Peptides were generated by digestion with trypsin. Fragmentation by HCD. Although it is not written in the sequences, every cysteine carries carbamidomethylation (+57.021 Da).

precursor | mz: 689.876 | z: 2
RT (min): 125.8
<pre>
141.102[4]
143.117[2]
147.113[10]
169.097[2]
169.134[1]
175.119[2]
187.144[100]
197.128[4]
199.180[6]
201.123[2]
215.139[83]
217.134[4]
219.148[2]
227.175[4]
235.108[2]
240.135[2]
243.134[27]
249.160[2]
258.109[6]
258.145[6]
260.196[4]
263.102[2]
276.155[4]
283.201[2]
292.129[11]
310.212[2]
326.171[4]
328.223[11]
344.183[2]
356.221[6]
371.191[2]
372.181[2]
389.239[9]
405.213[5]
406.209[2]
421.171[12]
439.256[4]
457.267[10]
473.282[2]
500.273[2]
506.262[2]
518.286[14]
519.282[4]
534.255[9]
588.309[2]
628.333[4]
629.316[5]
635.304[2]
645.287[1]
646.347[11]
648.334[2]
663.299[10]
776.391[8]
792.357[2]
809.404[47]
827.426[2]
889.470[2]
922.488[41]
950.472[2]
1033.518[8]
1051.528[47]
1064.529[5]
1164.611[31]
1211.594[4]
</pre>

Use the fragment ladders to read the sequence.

Taking the precursor at m/z 689.876 with its charge of 2+, we get a neutral mass of 1377.737 Da.

y series, reading in from the C-terminus, initial value water plus a proton (19.018):
y1 147.113: +128.095 = K
y2 276.155: +129.042 = E
y3 389.239: +113.084 = L/I
y4 518.286: +129.047 = E
y5 646.347: +128.061 = Q
y6 809.404: +163.057 = Y
y7 922.488: +113.084 = L/I
y8 1051.528: +129.040 = E
y9 1164.611: +113.083 = L/I
Gap from the last y ion to MH+: 214.13 = tentatively L/I + T, order unknown

b ions in order from the N-terminus, measured from a proton (1.007):
b2 215.139: +214.132 = tentatively L/I + T, order unknown
b3 328.223: +113.084 = L/I
b4 457.267: +129.044 = E

Result: <gap 214.132>LELYQELEK, incomplete where a mass is shown. Leu and Ile weigh the same, so both are written L.

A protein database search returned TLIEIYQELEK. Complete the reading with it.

- TL: calculated 214.132, observed 214.132
Its calculated mass is 1377.739 Da, and the precursor gives 1377.737.

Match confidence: 0.99
Ion assignments: a2 (187.144); b2 (215.139); y8 (1051.528); y6 (809.404); y7 (922.488); y9 (1164.611); internal-IE (243.134); y4 (518.286); internal-YQE (421.171); internal-YQ (292.129); b3 (328.223); y5 (646.347); y1 (147.113); b4 (457.267); internal-EIYQ (534.255); y3 (389.239); y8-H2O (1033.518); y2-H2O (258.145); internal-LI-CO (199.180); internal-QE (258.109); y5-NH3 (629.316); internal-IYQ (405.213); internal-IEIY (519.282); y2 (276.155); b4-H2O (439.256); internal-LI (227.175); y5-H2O (628.333); b2-H2O (197.128); y4-H2O (500.273); internal-QEL (371.191); b3-H2O (310.212)